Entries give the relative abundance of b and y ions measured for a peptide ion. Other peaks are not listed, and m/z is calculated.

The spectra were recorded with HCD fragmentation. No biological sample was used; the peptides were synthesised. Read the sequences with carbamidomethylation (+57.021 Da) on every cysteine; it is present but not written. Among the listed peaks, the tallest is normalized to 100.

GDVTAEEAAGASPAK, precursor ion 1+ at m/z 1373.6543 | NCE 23
402.235;35 "y(4)"
473.272;14 "y(5)"
530.293;74 "y(6)"
601.330;45 "y(7)"
672.367;54 "y(8)"
702.294;14 "b(7)"
773.331;26 "b(8)"
801.410;22 "y(9)"
844.368;36 "b(9)"
901.390;33 "b(10)"
930.453;15 "y(10)"
972.427;90 "b(11)"
1059.459;100 "b(12)"
1102.537;11 "y(12)"
1201.606;95 "y(13)"
1227.549;24 "b(14)"

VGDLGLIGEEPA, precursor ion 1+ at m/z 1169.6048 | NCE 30
187.108;38 "y(2)"
272.124;18 "b(3)"
316.150;5 "y(3)"
385.208;16 "b(4)"
442.230;37 "b(5)"
555.314;100 "b(6)"
615.298;14 "y(6)"
668.398;30 "b(7)"
725.419;8 "b(8)"
854.462;11 "b(9)"
983.504;13 "b(10)"

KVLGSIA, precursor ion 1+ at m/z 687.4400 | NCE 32
203.139;28 "y(2)"
228.171;19 "b(2)"
290.171;10 "y(3)"
341.255;60 "b(3)"
347.193;8 "y(4)"
398.276;29 "b(4)"
460.277;50 "y(5)"
485.308;69 "b(5)"
559.345;12 "y(6)"
598.392;100 "b(6)"

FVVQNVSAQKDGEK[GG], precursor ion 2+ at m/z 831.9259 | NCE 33
247.144;82 "b(2)"
261.156;38 "y(1)"
346.213;14 "b(3)"
447.220;13 "y(3)"
474.271;7 "b(4)"
562.247;14 "y(4)"
588.314;13 "b(5)"
687.382;7 "b(6)"
690.342;35 "y(5)"
818.400;14 "y(6)"
889.437;29 "y(7)"
976.469;100 "y(8)"
1075.538;37 "y(9)"
1189.581;43 "y(10)"
1317.639;9 "y(11)"
1416.708;10 "y(12)"

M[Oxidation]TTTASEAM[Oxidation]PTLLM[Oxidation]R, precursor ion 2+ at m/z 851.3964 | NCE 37
175.119;23 "y(1)"
249.090;100 "b(2)"
322.154;13 "y(2)"
350.138;12 "b(3)"
435.238;13 "y(3)"
451.186;3 "b(4)"
522.223;2 "b(5)"
548.323;6 "y(4)"
649.370;3 "y(5)"
746.423;56 "y(6)"
893.458;8 "y(7)"
964.495;10 "y(8)"
1093.538;5 "y(9)"
1180.570;13 "y(10)"
1251.607;5 "y(11)"
1352.655;1 "y(12)"

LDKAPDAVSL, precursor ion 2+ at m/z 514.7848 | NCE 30
132.102;46 "y(1)"
219.134;100 "y(2)"
229.118;5 "b(2)"
356.187;4 "b(7)^2"
357.213;3 "b(3)"
405.721;3 "b(8)^2"
428.250;8 "b(4)"
601.319;3 "y(6)"
640.330;4 "b(6)"
672.356;6 "y(7)"
711.367;24 "b(7)"
800.451;6 "y(8)"
810.436;25 "b(8)"
915.478;5 "y(9)"